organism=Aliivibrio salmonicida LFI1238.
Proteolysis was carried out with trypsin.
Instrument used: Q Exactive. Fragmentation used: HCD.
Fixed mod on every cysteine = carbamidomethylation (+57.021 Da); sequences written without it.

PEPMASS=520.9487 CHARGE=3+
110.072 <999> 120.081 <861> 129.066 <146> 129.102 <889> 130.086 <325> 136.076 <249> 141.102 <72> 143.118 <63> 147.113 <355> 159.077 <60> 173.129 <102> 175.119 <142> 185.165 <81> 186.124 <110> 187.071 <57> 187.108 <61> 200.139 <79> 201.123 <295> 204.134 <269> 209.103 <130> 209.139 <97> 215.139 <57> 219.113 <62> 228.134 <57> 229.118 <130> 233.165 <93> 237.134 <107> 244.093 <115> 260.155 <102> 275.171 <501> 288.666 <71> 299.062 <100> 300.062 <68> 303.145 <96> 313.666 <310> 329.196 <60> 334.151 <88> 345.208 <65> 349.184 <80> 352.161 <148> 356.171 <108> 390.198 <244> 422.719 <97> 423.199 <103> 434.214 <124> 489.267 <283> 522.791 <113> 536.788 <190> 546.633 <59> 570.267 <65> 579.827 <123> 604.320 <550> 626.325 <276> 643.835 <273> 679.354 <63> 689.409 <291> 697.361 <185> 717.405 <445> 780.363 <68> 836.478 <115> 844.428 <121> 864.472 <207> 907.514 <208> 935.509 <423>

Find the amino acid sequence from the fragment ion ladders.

The neutral mass is 1559.824 Da for the 3+ precursor at m/z 520.9487.

y series, read from the C-terminus, beginning at water plus a proton (19.018):
y1 147.113: +128.095 = K
y2 204.134: +57.021 = G
y3 275.171: +71.037 = A
y4 390.198: +115.027 = D
y5 489.267: +99.069 = V
y6 626.325: +137.058 = H
y7 697.361: +71.036 = A
y8 844.428: +147.067 = F
Subtracting the last y ion from MH+: 716.40 = a gap, not read here

b ladder, read from the N-terminal end, beginning with a proton (1.007):
b 434.214: +433.207 = a gap, not read here
b 604.320: +170.106 = a gap (could be A + V, or G + L/I, in either order)
b 717.405: +113.085 = L/I
b 864.472: +147.067 = F
b 935.509: +71.037 = A

The steps fix [433.207 Da][170.106 Da]LFAHVDAGK, where a mass stands for residues that they leave open. Mass does not tell L from I, so L stands for either.

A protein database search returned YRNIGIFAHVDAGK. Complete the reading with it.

- YRN: calculated 433.207, observed 433.207
- IG: calculated 170.106, observed 170.106
Total: 1559.821 Da calculated, 1559.824 Da from the precursor.

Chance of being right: 99%
Ion assignments: 110.072: immonium H; 120.081: immonium F; 129.066: int(AG); 129.102: y_1-H2O; 130.086: y_1-NH3; 136.076: immonium Y; 147.113: y_1; 159.077: int(DA-CO); 186.124: y_2-H2O; 187.071: int(DA); 187.108: y_2-NH3; 200.139: int(NI-CO); 204.134: y_2; 209.103: int(AH); 209.139: int(HV-CO); 219.113: int(FA); 228.134: int(NI); 237.134: int(HV); 244.093: int(DAG); 275.171: y_3; 303.145: b_2-NH3; 313.666: y_6++; 349.184: y_7++; 352.161: int(HVD); 356.171: int(FAH); 390.198: y_4; 422.719: y_8++; 423.199: int(AHVD); 434.214: b_3; 489.267: y_5; 536.788: b_9++; 604.320: b_5; 626.325: y_6; 643.835: b_11++; 679.354: b_12++; 689.409: a_6; 697.361: y_7; 717.405: b_6; 836.478: a_7; 844.428: y_8; 864.472: b_7; 907.514: a_8; 935.509: b_8